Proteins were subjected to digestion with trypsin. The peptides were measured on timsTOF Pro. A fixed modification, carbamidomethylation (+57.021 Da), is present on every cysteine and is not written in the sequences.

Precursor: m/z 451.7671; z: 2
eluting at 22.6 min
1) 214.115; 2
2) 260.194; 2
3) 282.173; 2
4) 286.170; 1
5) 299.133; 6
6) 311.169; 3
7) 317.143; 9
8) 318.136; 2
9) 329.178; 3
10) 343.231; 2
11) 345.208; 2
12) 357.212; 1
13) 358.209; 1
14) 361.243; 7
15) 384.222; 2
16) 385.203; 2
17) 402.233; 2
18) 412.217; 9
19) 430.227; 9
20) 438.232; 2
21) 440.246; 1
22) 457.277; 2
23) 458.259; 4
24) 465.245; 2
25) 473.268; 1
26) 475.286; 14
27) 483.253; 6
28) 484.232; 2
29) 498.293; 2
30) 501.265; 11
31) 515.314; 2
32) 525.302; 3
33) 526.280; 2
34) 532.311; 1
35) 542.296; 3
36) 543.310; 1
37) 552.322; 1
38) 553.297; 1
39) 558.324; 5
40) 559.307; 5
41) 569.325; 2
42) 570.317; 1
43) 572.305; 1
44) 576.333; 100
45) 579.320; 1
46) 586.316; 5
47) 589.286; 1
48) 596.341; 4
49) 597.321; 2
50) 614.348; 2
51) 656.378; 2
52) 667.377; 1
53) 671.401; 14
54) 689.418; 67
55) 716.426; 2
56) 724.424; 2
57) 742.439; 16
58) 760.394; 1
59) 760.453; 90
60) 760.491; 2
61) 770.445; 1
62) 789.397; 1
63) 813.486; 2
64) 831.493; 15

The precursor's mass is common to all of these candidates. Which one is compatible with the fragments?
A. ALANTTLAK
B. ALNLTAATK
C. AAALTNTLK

C, namely AAALTNTLK.

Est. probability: 99%
Explained peaks:
| m/z | ion |
|---|---|
| 260.194 | y2 |
| 361.243 | y3 |
| 475.286 | y4 |
| 576.333 | y5 |
| 689.418 | y6 |
| 345.208 | y6^2+ |
| 760.453 | y7 |
| 831.493 | y8 |
| 214.115 | b3 |
| 542.296 | b6 |
| 343.231 | y3-H2O |
| 457.277 | y4-H2O |
| 458.259 | y4-NH3 |
| 558.324 | y5-H2O |
| 559.307 | y5-NH3 |
| 671.401 | y6-H2O |
| 742.439 | y7-H2O |
| 813.486 | y8-H2O |
| 299.133 | internal-TNT-H2O |
| 311.169 | internal-LTN-H2O |
| 317.143 | internal-TNT |
| 329.178 | internal-LTN |
| 357.212 | internal-AALT |
| 430.227 | internal-LTNT |